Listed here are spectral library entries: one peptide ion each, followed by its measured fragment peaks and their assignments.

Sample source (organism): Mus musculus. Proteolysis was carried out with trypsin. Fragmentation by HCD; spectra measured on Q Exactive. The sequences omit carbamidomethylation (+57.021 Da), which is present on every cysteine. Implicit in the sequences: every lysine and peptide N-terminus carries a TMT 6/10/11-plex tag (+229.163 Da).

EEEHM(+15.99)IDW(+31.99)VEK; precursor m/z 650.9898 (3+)
102.055 <4> (imm. E)
110.072 <96> (imm. H)
116.071 <5>
120.081 <6>
136.076 <21>
146.060 <23>
155.061 <4>
158.118 <14>
169.134 <11>
174.055 <13>
175.119 <43>
176.159 <4>
183.056 <30>
183.114 <3>
188.128 <11>
188.160 <4>
202.050 <3>
230.171 <90> (whole tag)
265.108 <3>
267.109 <3> (int EH)
273.213 <5>
285.010 <3>
290.146 <19>
301.208 <6>
331.218 <5> (a1)
354.145 <4>
354.680 <5>
359.029 <5>
359.213 <20> (b1)
363.684 <46>
376.276 <69> (y1)
377.682 <100> (b4(2+))
408.382 <3>
410.195 <4>
419.201 <41>
451.202 <23> (b5(2+))
460.260 <3> (a2)
461.745 <4>
463.308 <3>
487.309 <10> (y2-H2O)
488.256 <38> (b2)
505.319 <34> (y2)
508.217 <4>
533.258 <18>
574.510 <3>
587.334 <3>
589.304 <15> (a3)
598.780 <16>
604.387 <17> (y3)
617.298 <73> (b3)
630.883 <4>
670.427 <3>
707.354 <5>
726.365 <4> (a4)
727.366 <10>
754.356 <17> (b4)
805.431 <5> (y4-NH3)
822.453 <6> (y4)
896.352 <11>
937.478 <17> (y5)
1050.000 <4>
1050.563 <10> (y6)
1338.423 <3>
1515.944 <3>
Certainty: highly likely